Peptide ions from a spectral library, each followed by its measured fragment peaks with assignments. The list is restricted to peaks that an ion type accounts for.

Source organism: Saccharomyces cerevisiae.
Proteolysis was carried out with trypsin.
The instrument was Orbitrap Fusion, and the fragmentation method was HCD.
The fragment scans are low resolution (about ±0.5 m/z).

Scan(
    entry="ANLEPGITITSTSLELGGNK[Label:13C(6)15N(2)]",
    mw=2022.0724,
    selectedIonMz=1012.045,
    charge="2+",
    mass=[798.7, 186.1, 299.2, 1114.5, 428.2, 383.2, 155.1, 496.3, 1115.5, 789.6, 411.2, 926.4, 1595.8, 695.3, 565.3, 1596.8, 169.0, 625.3, 1002.9, 429.1, 400.2, 410.2, 825.4, 271.1, 738.4, 326.1],
    rel=[100, 52, 45, 33, 20, 18, 16, 15, 13, 13, 12, 11, 10, 10, 9, 9, 9, 8, 8, 7, 7, 7, 7, 6, 5, 4],
    ann=["y(16)(2+)", "b(2)", "b(3)", "y(11)", "b(4)", "y(4)", "y(1)", "y(5)", "y(11)+i", "y(16)-18(2+)", "b(4)-17", "y(9)", "y(16)", "b(7)", "b(6)-17", "y(16)+i", "b(2)-17", "y(6)", "parent-18(2+)", "b(4)+i", "a(4)", "b(4)-18", "y(8)", "a(3)", "y(7)", "y(3)"]
)
Match probability: 0.99

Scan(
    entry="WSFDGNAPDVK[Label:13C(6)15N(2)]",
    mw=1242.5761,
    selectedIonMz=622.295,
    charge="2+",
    mass=[120.1, 466.3, 254.1, 970.5, 823.4, 1057.4, 708.4, 537.3, 155.1, 137.1, 274.1, 824.4, 467.2, 709.4, 246.0, 256.1, 651.3],
    rel=[100, 69, 49, 49, 42, 35, 33, 31, 26, 24, 23, 23, 22, 20, 19, 17, 13],
    ann=["imm(F)", "y(4)", "y(2)", "y(9)", "y(8)", "y(10)", "y(7)", "y(5)", "y(1)", "y(1)-18", "b(2)", "y(8)+i", "y(4)+i", "y(7)+i", "a(2)", "b(2)-18", "y(6)"]
)
Match probability: 0.99